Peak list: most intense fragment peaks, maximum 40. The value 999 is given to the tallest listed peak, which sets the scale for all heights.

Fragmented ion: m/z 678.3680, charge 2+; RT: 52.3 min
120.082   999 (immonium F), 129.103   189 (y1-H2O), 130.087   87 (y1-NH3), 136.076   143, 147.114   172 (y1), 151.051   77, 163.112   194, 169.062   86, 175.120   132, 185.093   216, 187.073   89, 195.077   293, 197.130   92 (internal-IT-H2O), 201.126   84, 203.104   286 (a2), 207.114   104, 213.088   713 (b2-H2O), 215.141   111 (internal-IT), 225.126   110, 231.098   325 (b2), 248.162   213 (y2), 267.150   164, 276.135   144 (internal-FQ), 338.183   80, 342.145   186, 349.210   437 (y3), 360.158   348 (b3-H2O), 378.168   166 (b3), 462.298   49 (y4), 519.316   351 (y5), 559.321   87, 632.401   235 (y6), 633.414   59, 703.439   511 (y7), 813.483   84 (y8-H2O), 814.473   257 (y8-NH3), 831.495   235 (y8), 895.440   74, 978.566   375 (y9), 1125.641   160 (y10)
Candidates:
#1 [Acetyl]-TSFFQALGITTK 85%
#2 something else 15%
Calculated monoisotopic mass: 1354.7133 Da; Explained intensity: 75%; Backbone bonds with an ion: 10 of 11; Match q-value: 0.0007; Precursor neutral mass: 1354.721 Da

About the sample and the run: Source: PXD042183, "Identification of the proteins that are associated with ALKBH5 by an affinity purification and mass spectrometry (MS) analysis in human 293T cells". Origin (species): Homo sapiens. Affinity purification-mass spectrometry to identify proteins interacting with the m6A demethylase ALKBH5. HA-tagged ALKBH5 was expressed in human 293T cells, and nuclear extracts were purified with anti-HA antibody. Recorded for this sample: strain: HEK293T; material: nuclear extract; genotype: overexpression of HA-tagged ALKBH5; treatment: anti-HA affinity purification (bait HA-ALKBH5); medium: DMEM with 10% fetal bovine serum; extract: anti-HA immunoprecipitate, in-gel. The protease here was trypsin. Which instrument and fragmentation? Q Exactive and HCD.